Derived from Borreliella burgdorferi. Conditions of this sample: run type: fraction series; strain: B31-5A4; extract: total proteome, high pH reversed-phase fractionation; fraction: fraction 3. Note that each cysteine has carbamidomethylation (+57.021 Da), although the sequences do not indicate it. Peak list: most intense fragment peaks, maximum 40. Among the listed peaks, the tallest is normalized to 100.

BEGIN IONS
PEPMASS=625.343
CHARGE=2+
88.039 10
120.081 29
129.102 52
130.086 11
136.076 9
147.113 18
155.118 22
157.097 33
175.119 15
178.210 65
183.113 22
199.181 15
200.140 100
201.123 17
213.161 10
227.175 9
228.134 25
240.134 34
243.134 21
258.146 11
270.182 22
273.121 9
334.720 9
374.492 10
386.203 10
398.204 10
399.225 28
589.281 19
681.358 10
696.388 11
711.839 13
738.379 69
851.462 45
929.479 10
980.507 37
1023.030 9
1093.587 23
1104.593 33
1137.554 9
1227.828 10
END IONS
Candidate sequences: no confident match